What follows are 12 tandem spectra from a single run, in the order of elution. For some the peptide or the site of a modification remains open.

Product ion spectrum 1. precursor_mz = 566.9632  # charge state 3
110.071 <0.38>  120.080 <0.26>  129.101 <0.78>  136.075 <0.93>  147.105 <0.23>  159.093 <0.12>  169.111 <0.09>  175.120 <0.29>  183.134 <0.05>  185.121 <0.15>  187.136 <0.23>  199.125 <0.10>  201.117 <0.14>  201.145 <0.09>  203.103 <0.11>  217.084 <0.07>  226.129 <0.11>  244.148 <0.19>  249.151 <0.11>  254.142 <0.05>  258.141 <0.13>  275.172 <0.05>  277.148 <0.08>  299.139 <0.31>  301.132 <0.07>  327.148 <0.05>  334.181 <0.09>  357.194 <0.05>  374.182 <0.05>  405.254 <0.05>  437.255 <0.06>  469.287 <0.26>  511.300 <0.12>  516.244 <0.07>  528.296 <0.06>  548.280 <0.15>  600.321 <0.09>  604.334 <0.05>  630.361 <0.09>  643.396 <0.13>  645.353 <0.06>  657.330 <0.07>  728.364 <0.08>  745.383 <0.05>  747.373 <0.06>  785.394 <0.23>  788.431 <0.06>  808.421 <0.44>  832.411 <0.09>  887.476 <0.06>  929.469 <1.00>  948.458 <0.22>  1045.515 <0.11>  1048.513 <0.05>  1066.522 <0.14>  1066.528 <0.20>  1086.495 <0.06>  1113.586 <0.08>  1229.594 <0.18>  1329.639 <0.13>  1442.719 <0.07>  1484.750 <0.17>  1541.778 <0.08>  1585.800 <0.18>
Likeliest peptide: ITGVVYHPSN[+0.9840]NELVR (prob. 0.85); ITGVVYHPSNN[+0.9840]ELVR (prob. 0.10)
Peaks accounted for, taking the likeliest candidate:
mz,ion
175.120,y1+
630.361,y5+
745.383,y6+
832.411,y7+
929.469,y8+
1066.528,y9+
1229.594,y10+
1484.750,y13+
1585.800,y14+
728.364,y6-NH3+
1048.513,y9-H2O+
110.071,H immonium
136.075,Y immonium

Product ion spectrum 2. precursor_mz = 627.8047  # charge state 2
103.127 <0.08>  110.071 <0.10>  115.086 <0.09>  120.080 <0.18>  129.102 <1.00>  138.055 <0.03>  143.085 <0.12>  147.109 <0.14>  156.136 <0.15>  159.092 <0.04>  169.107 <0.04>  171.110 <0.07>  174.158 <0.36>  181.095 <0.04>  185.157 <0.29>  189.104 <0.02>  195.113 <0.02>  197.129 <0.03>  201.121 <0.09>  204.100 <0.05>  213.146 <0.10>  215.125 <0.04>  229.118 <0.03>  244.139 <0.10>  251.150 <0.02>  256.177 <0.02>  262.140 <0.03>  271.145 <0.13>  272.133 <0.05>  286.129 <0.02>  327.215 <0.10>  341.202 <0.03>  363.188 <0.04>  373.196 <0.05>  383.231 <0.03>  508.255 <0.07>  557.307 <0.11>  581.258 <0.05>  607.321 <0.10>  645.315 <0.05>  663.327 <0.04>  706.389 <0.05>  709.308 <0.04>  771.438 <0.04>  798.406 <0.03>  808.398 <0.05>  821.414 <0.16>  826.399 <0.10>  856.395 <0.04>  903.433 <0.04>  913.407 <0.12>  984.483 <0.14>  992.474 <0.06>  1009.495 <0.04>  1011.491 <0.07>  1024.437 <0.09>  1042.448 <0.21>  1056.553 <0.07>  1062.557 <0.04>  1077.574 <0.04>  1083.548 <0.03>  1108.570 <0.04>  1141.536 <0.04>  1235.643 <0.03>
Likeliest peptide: LVEGFQW[+31.9898]TDK (prob. 0.75); something unlisted (prob. 0.25)
Peaks accounted for:
mz,ion
262.140,y2+
363.188,y3+
581.258,y4+
913.407,y7+
1042.448,y8+
129.102,y1-H2O+
1024.437,y8-H2O+
120.080,F immonium
159.092,W immonium

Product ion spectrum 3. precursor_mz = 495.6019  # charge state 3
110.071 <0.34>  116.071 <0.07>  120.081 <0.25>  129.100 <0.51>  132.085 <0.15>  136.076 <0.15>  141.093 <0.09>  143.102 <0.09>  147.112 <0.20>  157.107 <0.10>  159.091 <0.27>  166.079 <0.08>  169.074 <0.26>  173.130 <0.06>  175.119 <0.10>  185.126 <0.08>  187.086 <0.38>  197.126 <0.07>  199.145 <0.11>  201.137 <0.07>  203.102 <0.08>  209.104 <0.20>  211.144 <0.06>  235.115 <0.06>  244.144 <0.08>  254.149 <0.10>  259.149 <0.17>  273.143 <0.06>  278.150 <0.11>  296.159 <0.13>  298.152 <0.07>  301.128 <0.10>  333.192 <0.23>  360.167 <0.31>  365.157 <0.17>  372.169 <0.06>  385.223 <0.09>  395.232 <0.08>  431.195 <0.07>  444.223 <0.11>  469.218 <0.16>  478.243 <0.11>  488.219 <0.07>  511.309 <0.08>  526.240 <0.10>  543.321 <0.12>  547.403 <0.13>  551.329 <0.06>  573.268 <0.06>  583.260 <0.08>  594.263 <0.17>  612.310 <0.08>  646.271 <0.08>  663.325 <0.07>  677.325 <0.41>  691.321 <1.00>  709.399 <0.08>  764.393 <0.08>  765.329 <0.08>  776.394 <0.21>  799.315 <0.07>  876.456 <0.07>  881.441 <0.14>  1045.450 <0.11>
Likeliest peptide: WKPPTVVSQEWK (prob. 0.85); something unlisted (prob. 0.15)
Peaks accounted for:
mz,ion
147.112,y1+
333.192,y2+
677.325,y5+
776.394,y6+
709.399,b6+
444.223,y3-H2O+
573.268,y4-NH3+
298.152,b2-NH3+
159.091,W immonium

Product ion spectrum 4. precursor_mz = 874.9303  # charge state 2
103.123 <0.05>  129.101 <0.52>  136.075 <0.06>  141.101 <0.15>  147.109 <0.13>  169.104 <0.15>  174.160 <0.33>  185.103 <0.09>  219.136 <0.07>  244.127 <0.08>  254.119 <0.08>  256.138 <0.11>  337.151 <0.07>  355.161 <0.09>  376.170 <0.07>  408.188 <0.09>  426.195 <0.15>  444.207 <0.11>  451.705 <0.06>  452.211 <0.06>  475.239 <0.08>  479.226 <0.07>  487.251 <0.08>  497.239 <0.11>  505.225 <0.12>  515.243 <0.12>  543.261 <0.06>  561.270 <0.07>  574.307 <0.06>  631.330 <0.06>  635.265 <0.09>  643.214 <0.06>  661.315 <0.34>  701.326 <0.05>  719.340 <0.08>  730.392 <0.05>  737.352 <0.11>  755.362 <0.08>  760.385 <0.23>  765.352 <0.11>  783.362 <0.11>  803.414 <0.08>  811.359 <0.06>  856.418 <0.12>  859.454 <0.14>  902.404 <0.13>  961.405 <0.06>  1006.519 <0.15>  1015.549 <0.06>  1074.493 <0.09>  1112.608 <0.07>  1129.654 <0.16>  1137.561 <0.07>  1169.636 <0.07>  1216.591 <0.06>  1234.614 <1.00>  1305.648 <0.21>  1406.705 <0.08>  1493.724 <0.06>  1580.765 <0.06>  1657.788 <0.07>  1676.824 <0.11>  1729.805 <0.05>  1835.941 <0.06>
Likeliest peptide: APSSTAPMFVVGVNEDK (prob. 0.99)
Peaks accounted for:
mz,ion
505.225,y4+
661.315,y6+
760.385,y7+
859.454,y8+
1006.519,y9+
1137.561,y10+
1234.614,y11+
1305.648,y12+
1406.705,y13+
1493.724,y14+
1580.765,y15+
444.207,b5+
515.243,b6+
129.101,y1-H2O+
244.127,y2-H2O+
1216.591,y11-H2O+
426.195,b5-H2O+
497.239,b6-H2O+
141.101,a2+
487.251,a6+
376.170,int PMF
475.239,int PMFV
574.307,int PMFVV
631.330,int PMFVVG

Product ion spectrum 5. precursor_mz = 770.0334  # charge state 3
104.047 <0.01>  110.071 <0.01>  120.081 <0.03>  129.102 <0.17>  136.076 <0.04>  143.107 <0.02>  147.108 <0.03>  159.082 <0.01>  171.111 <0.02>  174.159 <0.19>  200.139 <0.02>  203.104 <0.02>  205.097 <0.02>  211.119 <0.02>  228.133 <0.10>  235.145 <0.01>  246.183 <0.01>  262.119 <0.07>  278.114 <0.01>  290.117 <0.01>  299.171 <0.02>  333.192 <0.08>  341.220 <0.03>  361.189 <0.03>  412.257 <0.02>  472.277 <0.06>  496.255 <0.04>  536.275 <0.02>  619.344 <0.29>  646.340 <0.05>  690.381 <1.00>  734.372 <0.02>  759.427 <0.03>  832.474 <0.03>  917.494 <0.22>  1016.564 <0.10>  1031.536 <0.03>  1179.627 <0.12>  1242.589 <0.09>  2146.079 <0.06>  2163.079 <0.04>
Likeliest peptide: INLAINYDM[+15.9949]PNEADQYLHR as its M+2 isotope (prob. 0.50); INLAIN[+0.9840]YDM[+15.9949]PNEADQYLHR as its M+1 isotope (prob. 0.05); something unlisted (prob. 0.45)
Peaks accounted for, taking the likeliest candidate:
mz,ion
1242.589,y10+
228.133,b2+
341.220,b3+
412.257,b4+
200.139,a2+
110.071,H immonium
136.076,Y immonium

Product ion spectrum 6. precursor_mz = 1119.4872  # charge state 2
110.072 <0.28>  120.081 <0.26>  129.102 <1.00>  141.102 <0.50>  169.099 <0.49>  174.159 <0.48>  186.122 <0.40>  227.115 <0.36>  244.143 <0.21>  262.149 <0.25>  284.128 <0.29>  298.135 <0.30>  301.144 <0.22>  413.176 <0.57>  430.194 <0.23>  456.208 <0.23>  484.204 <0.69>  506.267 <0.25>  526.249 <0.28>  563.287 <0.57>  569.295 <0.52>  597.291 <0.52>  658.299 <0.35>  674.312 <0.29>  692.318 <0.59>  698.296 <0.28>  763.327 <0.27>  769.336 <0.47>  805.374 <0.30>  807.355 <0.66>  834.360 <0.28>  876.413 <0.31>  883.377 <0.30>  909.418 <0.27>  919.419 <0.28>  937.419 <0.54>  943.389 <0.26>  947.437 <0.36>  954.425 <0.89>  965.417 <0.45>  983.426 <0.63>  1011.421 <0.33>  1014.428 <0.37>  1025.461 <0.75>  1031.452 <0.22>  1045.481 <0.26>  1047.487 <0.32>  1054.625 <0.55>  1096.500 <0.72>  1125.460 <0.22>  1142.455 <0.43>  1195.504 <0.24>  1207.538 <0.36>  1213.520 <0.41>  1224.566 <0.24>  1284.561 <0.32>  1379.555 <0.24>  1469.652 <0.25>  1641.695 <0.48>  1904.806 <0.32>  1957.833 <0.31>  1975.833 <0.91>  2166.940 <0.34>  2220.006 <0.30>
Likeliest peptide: APEGELGDNMQAAFDEGKDLM (prob. 0.99)
Peaks accounted for:
mz,ion
506.267,y4+
563.287,y5+
692.318,y6+
807.355,y7+
954.425,y8+
1025.461,y9+
1096.500,y10+
1224.566,y11+
1469.652,y13+
1641.695,y15+
2166.940,y20+
169.099,b2+
298.135,b3+
484.204,b5+
597.291,b6+
769.336,b8+
883.377,b9+
1014.428,b10+
1213.520,b12+
1284.561,b13+
1975.833,b19+
674.312,y6-H2O+
1207.538,y11-NH3+
1125.460,b11-NH3+
1195.504,b12-H2O+
1957.833,b19-H2O+
141.102,a2+
456.208,a5+
569.295,a6+
186.122,int GK
430.194,int DEGK
526.249,int PEGEL
120.081,F immonium

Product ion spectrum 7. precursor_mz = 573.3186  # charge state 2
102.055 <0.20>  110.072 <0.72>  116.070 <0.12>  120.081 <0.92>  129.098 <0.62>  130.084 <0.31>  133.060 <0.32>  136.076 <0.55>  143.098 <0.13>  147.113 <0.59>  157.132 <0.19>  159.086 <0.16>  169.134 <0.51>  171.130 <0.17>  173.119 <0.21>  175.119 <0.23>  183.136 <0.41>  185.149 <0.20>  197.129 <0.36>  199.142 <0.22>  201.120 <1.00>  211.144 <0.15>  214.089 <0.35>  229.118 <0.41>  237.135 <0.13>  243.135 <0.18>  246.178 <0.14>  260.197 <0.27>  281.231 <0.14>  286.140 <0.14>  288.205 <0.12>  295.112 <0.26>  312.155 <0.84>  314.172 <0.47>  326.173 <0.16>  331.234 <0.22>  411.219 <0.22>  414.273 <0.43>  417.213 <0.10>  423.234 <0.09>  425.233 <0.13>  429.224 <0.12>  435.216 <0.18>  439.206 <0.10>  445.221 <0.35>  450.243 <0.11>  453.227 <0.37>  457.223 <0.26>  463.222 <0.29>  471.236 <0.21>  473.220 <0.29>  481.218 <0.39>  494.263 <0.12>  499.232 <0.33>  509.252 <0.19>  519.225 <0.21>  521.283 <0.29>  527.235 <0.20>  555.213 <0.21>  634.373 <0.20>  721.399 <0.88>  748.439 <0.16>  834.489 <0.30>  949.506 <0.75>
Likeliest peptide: [+26.0157]-VADISLAAFGR (prob. 0.80); something unlisted (prob. 0.20)
Peaks accounted for:
mz,ion
175.119,y1+
450.243,y4+
521.283,y5+
634.373,y6+
721.399,y7+
834.489,y8+
949.506,y9+
197.129,b2+
312.155,b3+
425.233,b4+
494.263,b5-H2O+
169.134,a2+
120.081,F immonium

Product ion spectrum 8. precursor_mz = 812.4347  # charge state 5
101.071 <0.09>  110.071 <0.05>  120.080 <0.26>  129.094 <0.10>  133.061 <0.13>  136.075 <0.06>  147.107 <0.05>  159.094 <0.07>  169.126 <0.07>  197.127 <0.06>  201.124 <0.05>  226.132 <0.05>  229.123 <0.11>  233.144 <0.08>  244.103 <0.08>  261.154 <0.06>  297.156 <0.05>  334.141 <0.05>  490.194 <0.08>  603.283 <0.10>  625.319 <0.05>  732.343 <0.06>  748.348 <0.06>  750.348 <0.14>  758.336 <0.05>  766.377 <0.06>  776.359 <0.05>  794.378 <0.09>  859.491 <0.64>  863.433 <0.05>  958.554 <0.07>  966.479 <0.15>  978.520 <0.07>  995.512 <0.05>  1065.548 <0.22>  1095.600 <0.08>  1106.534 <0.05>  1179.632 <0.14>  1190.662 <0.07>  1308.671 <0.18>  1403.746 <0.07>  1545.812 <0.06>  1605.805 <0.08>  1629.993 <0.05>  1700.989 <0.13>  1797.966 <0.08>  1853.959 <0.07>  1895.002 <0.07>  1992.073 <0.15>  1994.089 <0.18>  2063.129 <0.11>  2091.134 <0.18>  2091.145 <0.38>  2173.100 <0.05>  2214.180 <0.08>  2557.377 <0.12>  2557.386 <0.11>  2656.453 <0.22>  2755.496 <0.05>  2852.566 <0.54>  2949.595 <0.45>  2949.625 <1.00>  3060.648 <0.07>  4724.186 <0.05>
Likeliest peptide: MTQELFLDQPPVVTELFNHDAPKPLVHVPLVSQTSK as its M+3 isotope (prob. 0.90)
Peaks accounted for:
mz,ion
859.491,y8+
958.554,y9+
1095.600,y10+
1629.993,y15+
1700.989,y16+
2214.180,y20+
2557.377,y23+
2656.453,y24+
2755.496,y25+
2852.566,y26+
2949.625,y27+
490.194,b4+
603.283,b5+
750.348,b6+
863.433,b7+
1106.534,b9+
159.094,y3-H2O++
3060.648,y28-NH3+
732.343,b6-H2O+
197.127,int PV
201.124,int VT
101.071,Q immonium
110.071,H immonium
120.080,F immonium

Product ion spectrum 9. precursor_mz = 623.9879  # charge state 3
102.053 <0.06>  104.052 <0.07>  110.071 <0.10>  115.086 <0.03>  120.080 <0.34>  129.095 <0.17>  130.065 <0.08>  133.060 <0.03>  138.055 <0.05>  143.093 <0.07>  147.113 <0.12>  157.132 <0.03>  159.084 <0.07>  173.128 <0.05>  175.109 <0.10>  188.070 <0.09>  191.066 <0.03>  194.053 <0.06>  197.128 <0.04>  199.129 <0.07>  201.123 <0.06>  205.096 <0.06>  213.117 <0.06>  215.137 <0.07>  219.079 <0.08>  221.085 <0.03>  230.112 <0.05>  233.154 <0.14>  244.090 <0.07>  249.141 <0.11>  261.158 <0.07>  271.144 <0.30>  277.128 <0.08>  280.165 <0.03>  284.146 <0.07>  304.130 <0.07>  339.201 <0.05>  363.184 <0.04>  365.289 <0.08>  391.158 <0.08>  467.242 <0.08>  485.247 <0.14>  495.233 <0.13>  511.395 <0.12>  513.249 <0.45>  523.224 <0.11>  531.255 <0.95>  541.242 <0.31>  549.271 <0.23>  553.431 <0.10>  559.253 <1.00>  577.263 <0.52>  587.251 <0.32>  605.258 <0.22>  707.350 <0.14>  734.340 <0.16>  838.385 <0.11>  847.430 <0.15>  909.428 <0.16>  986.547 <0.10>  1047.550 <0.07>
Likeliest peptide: M[+15.9949]GVPIYGILAMTATATDK as its M+1 isotope (prob. 0.85); something unlisted (prob. 0.15)
Peaks accounted for:
mz,ion
147.113,y1+
363.184,y3+
707.350,y7+
838.385,y8+
909.428,y9+
304.130,b3+
734.340,b7+
847.430,b8+
104.052,M immonium

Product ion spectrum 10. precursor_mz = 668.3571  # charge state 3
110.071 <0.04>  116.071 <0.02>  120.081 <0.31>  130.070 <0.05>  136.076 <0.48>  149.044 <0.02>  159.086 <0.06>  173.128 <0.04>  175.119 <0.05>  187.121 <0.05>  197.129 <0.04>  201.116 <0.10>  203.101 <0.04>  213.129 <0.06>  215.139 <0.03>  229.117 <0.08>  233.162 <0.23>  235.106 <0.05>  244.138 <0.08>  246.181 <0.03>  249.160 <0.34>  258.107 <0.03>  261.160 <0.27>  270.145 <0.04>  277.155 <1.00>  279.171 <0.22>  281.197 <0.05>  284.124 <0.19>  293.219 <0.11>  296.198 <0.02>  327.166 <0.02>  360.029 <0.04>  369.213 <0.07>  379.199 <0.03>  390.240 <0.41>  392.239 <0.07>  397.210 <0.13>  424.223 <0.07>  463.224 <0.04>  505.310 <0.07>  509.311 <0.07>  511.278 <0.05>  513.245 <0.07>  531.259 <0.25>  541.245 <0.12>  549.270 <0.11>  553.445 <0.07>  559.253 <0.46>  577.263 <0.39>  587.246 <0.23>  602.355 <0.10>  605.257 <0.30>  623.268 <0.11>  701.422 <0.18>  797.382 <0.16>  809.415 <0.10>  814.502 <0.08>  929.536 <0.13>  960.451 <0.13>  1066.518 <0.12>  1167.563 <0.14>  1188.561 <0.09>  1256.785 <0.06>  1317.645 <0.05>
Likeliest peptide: KYNLDYYLDIVEQVVK as its M+1 isotope (prob. 0.95)
Peaks accounted for:
mz,ion
246.181,y2+
173.128,y3++
602.355,y5+
701.422,y6+
814.502,y7+
929.536,y8+
797.382,b6+
960.451,b7+
1188.561,b9+
136.076,Y immonium

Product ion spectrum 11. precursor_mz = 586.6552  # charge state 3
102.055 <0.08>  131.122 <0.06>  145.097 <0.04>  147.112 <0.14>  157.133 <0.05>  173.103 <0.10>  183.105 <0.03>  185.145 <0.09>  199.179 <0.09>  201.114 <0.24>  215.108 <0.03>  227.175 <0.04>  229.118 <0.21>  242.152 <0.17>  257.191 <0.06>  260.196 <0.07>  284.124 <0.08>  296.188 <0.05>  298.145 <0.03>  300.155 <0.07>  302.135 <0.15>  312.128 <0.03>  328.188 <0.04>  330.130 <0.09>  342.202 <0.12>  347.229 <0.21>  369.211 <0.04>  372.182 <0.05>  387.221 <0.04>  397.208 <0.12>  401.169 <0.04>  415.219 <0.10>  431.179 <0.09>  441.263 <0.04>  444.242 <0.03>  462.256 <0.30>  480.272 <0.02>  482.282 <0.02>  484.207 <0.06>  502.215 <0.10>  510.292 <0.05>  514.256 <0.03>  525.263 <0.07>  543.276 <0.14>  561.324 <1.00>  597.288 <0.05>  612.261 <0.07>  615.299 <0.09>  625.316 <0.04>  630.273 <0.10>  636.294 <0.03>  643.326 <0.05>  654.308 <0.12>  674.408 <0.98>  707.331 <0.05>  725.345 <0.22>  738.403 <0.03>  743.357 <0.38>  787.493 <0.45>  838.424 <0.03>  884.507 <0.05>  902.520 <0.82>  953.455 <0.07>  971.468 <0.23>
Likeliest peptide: IQTAEEALDLIVDSIK (prob. 0.98)
Peaks accounted for:
mz,ion
147.112,y1+
260.196,y2+
347.229,y3+
462.256,y4+
561.324,y5+
674.408,y6+
787.493,y7+
902.520,y8+
242.152,b2+
543.276,b5+
743.357,b7+
971.468,b9+
444.242,y4-H2O+
884.507,y8-H2O+
397.208,b4-NH3+
525.263,b5-H2O+
654.308,b6-H2O+
725.345,b7-H2O+
838.424,b8-H2O+
953.455,b9-H2O+
199.179,int LI-CO
227.175,int LI
229.118,int LD
284.124,int TAE-H2O
300.155,int ALD
302.135,int TAE
328.188,int IVD
330.130,int AEE
342.202,int LDL
401.169,int AEEA
415.219,int IVDS
431.179,int TAEE
102.055,E immonium

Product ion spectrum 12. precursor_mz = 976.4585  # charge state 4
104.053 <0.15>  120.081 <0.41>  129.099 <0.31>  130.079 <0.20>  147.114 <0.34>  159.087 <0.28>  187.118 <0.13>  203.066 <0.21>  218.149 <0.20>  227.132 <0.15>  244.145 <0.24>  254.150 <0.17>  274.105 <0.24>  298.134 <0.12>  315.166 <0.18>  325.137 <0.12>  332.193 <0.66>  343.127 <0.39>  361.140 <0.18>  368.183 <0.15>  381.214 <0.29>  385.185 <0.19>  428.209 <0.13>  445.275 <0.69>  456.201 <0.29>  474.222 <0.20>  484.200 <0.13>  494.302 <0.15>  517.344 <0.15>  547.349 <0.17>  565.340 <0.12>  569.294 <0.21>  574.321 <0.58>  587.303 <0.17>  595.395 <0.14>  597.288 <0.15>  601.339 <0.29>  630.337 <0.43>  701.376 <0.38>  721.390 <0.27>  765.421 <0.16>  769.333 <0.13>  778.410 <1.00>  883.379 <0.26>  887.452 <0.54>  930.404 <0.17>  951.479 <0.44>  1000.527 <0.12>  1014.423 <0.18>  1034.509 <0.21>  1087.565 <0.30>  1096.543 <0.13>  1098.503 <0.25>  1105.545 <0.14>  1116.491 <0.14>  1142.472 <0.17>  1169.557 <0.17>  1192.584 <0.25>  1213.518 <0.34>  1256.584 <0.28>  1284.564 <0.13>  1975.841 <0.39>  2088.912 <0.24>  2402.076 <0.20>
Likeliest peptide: APEGELGDNMQAAFDEGKDLMVTIISAM[+15.9949]GEEAAISFK as its M+1 isotope (prob. 0.99)
Peaks accounted for:
mz,ion
147.114,y1+
381.214,y3+
494.302,y4+
565.340,y5+
765.421,y7+
951.479,y9+
1098.503,y10+
1169.557,y11+
1256.584,y12+
484.200,b5+
597.288,b6+
769.333,b8+
883.379,b9+
1014.423,b10+
1142.472,b11+
1213.518,b12+
1284.564,b13+
1975.841,b19+
2088.912,b20+
1192.584,y12-CH4SO+
1105.545,y21-NH3++
2402.076,b23-H2O+
569.294,a6+
315.166,int EGK
104.053,M immonium
120.081,F immonium

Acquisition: Enzymatic digestion was performed using trypsin.